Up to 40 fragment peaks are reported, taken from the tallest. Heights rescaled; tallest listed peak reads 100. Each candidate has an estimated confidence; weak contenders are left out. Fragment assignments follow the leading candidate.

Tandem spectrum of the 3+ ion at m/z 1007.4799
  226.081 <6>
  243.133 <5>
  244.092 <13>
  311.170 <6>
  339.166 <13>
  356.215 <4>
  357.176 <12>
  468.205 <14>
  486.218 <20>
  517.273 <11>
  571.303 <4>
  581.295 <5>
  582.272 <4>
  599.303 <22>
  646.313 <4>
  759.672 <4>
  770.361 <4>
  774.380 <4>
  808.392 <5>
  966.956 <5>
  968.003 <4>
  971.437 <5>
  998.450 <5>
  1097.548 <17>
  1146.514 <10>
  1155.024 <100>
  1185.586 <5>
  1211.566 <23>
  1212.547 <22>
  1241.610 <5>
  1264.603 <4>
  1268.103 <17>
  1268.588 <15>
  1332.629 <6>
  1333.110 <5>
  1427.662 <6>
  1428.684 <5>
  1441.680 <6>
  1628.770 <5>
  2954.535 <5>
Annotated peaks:
  517.273 y5
  646.313 y6 +E
  1097.548 y10
  1241.610 y12 +GS
  1441.680 y14 +AE
  998.450 y19 2+
  1155.024 y22 2+ +PSE
  1211.566 y23 2+ +I
  1268.103 y24 2+ +I
  1332.629 y25 2+ +E
  244.092 b2 +EN
  357.176 b3 +I
  486.218 b4 +E
  599.303 b5 +I
  1146.514 y22-NH3 2+
  226.081 b2-H2O
  339.166 b3-H2O
  468.205 b4-H2O
  581.295 b5-H2O
  582.272 b5-NH3
  571.303 a5
  243.133 internal-IE
  356.215 internal-IEI
Proposed peptides:
1. ENIEIIPSEGSSHWAEGSPPEKEPSGTR	90%
PTMs: none
Elemental formula: C129H198N36O48
Monoisotopic mass: 3019.4159 Da
Precursor mass error: +0.6 ppm
Cleavages seen: 11 of 27
Protein: Ataxin-7-like protein 2 (ATXN7L2, Q5T6C5)
Precursor neutral mass: 3019.418 Da

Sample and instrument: Sample from Homo sapiens. Recorded for this sample: strain: K562; treatment: none (nuclear proteome); extract: nuclear extract, FASP digest; method: label-free, SAX fractionation; fraction: SAX pH 4. Digested with trypsin. Fragmentation = HCD.